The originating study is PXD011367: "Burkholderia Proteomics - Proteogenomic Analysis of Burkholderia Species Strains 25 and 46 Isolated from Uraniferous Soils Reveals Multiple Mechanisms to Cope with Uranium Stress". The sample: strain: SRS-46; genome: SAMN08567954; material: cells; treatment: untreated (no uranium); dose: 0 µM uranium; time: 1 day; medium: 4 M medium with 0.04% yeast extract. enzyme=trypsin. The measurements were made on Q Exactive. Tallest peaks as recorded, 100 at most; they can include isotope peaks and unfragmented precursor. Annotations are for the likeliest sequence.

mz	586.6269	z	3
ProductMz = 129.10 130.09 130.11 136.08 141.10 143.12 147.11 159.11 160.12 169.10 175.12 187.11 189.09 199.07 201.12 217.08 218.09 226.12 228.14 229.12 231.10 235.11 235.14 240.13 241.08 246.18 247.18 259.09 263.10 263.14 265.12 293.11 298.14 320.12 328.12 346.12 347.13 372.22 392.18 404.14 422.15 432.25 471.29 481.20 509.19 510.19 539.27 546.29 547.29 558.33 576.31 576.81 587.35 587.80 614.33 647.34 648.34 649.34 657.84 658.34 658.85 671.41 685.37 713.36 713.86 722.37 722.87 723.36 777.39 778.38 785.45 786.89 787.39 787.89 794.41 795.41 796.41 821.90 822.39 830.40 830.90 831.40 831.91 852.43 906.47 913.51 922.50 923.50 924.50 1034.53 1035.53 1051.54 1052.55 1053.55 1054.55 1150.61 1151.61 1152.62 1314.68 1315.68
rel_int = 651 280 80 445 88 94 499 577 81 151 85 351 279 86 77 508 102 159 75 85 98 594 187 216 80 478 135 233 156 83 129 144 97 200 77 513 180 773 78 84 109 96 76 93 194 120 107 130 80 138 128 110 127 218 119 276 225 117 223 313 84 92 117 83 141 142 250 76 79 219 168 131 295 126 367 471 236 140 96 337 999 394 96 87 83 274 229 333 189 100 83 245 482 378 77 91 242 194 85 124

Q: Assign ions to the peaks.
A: 147.11 -> y1; 246.18 -> y2; 432.25 -> y4; 546.29 -> y5; 647.34 -> y6; 794.41 -> y7; 922.50 -> y8; 1051.54 -> y9; 1150.61 -> y10; 187.11 -> b2; 129.10 -> y1-H2O; 130.09 -> y1-NH3; 169.10 -> b2-H2O; 298.14 -> b3-H2O; 159.11 -> a2; 328.12 -> internal SEE-H2O; 346.12 -> internal SEE; 392.18 -> internal EYV; 404.14 -> internal EEY-H2O; 422.15 -> internal EEY; 509.19 -> internal SEEY; 136.08 -> imm(Y); 130.11 -> y1-H2O+i; 160.12 -> a2+i; 247.18 -> y2+i; 347.13 -> internal SEE+i; 510.19 -> internal SEEY+i; 547.29 -> y5+i; 648.34 -> y6+i; 649.34 -> y6+2i

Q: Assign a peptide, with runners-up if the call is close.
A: VSEEYVEKFTNGEVK, high

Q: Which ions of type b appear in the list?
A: b2.

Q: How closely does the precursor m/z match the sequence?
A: Referenced to the computed m/z of 586.6246, the error is +3.9 ppm.